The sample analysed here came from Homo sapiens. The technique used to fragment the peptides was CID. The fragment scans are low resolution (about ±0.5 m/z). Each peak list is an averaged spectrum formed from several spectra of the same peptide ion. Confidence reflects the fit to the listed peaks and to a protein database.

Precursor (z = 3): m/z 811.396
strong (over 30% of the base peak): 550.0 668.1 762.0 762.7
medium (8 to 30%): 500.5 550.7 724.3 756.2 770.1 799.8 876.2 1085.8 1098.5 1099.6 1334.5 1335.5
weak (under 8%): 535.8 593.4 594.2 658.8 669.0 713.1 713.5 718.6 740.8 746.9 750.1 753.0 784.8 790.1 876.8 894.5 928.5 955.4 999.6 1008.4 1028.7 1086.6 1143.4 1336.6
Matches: {"KDHPFGFVAVPTKNPDGTM[Oxidation]NLM": "85%", "KDHPFGFVAVPTKNPDGTMNLM[Oxidation]": "5%"}
The doubt is over which residue is modified.
Formula: C108H166N28O32S2; Monoisotopic mass: 2431.1664 Da; Explained intensity: 64%; Bonds covered: 8 of 21; Protein's organism: Homo sapiens; Residues the ladder does not order: K1-V8, P11-K13, P15-M19
Fragment ions (best match):
b9^2+	500.5
b10^2+	550.0
y12-H2O^2+	658.8
y12^2+	668.1
b13^2+	713.1
b20^3+	724.3
y14^2+	753.0
b21^3+	762.0
b14^2+	770.1
b16^2+ or y16^2+	876.2
y8	894.5
b8	928.5
b9	999.6
y9	1008.4
b19^2+	1028.7
b20^2+	1085.8
b10	1098.5
b10 isotope	1099.6
y12	1334.5
y12 isotope	1335.5